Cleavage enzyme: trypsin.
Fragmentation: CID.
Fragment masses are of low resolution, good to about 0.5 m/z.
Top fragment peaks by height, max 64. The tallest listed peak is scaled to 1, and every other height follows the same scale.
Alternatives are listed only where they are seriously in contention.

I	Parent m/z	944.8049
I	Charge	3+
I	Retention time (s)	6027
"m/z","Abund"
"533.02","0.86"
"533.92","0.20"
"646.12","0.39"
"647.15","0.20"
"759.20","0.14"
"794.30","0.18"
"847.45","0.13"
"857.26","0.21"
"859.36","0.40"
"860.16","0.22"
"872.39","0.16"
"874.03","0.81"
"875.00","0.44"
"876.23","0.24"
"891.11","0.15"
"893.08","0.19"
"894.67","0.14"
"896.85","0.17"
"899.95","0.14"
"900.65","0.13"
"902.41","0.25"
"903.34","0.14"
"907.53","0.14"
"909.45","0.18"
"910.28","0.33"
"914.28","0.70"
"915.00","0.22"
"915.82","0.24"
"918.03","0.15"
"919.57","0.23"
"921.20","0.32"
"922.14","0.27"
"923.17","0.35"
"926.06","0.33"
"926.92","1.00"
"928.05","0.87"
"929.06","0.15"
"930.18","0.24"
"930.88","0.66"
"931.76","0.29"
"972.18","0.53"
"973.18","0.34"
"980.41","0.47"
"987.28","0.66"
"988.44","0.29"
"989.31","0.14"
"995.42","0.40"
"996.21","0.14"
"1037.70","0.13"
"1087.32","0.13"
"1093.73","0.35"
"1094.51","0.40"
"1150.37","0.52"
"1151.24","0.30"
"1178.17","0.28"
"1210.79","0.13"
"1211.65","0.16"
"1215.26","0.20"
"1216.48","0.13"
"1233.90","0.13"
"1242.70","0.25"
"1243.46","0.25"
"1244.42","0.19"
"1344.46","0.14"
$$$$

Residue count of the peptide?
It has 25 residues.

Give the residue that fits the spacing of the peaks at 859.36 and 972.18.
A difference of 112.82 is observed; it matches leucine or isoleucine (L/I), residue mass 113.08.

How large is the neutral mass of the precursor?
The calculation (m/z − 1.00728) × 3 returns 2831.393 Da.

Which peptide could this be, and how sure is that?
AYLPVTDVLGGEEVDTWIDILNEDR (0.99)

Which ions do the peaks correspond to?
533.02: y4, 533.92: y4 13C, 646.12: y5, 647.15: y5 13C, 759.20: y6, 857.26: y7-NH3, 859.36: b8, 860.16: b8 13C, 874.03: y14²⁺ or y7, 902.41: y15²⁺, 914.28: b17-H2O²⁺, 923.17: b17²⁺, 930.88: y16²⁺, 972.18: b9, 973.18: b9 13C, 980.41: b18²⁺, 987.28: y8, 988.44: y8 13C, 1037.70: b19²⁺, 1093.73: b20²⁺, 1094.51: y19²⁺, 1150.37: b21²⁺, 1215.26: b12, 1344.46: b13

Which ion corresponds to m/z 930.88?
What appears at m/z 930.88 is y16²⁺, namely the last 16 residues (GGEEVDTWIDILNEDR), charge 2+.